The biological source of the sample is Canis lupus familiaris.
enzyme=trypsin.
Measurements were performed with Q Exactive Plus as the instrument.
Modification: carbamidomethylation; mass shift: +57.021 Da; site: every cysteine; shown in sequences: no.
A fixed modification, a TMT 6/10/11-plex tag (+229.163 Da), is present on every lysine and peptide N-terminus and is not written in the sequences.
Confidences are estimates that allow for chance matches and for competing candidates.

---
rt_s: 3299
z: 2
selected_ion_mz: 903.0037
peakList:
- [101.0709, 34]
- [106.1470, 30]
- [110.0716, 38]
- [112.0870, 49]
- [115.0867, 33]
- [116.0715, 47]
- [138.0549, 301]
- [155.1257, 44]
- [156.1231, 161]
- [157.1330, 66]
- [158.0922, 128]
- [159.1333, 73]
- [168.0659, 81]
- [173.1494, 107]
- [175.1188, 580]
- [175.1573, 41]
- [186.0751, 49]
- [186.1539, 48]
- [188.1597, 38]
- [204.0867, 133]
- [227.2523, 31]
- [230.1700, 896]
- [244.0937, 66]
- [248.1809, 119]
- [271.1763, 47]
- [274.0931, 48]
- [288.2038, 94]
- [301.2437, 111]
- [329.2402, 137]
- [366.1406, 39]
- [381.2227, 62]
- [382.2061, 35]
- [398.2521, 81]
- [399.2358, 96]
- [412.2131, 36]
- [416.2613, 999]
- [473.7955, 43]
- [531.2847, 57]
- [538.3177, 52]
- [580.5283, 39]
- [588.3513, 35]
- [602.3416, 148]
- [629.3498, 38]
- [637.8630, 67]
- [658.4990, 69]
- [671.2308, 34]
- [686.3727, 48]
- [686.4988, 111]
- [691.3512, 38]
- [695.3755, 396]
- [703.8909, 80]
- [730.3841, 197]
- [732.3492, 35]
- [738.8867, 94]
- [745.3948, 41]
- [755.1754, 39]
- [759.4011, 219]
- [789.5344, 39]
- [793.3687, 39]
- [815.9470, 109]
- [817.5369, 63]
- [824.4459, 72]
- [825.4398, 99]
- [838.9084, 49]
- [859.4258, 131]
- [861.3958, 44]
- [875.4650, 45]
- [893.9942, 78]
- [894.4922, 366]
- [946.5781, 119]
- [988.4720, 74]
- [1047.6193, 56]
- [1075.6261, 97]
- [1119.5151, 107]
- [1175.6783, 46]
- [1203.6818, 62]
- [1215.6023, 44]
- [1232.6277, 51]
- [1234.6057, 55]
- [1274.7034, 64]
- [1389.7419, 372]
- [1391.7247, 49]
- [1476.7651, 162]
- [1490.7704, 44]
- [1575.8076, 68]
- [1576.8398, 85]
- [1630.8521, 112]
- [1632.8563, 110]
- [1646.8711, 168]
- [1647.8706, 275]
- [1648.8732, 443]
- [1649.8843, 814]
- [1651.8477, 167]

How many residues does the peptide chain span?
A total of 11 residues.

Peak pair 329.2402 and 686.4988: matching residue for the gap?
The gap amounts to 357.2586; the matching residue is lysine (K) with a TMT 6/10/11-plex tag at residue mass 357.2579.

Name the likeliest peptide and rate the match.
{"VKMEEQADQIR": 0.99}

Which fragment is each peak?
* 175.1188 = y1
* 288.2038 = y2
* 416.2613 = y3
* 531.2847 = y4
* 730.3841 = y6
* 859.4258 = y7
* 988.4720 = y8
* 1119.5151 = y9
* 1476.7651 = y10
* 738.8867 = y10^2+
* 329.2402 = b1
* 686.4988 = b2
* 817.5369 = b3
* 946.5781 = b4
* 1075.6261 = b5
* 538.3177 = b5^2+
* 1203.6818 = b6
* 602.3416 = b6^2+
* 637.8630 = b7^2+
* 1389.7419 = b8
* 695.3755 = b8^2+
* 759.4011 = b9^2+
* 815.9470 = b10^2+
* 158.0922 = y1-NH3
* 271.1763 = y2-NH3
* 398.2521 = y3-H2O
* 399.2358 = y3-NH3
* 629.3498 = b7-NH3^2+
* 686.3727 = b8-H2O^2+
* 301.2437 = a1
* 658.4990 = a2
* 789.5344 = a3
* 1175.6783 = a6
* 893.9942 = precursor-H2O^2+
* 894.4922 = precursor-NH3^2+
* 244.0937 = int. DQ
* 101.0709 = Q immonium
* 112.0870 = R-NH3 immonium
* 230.1700 = tag ion

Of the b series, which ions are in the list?
b1, b2, b3, b4, b5, b6, b7, b8, b9 and b10.

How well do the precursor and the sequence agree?
Calc. m/z 903.0032, error +0.5 ppm.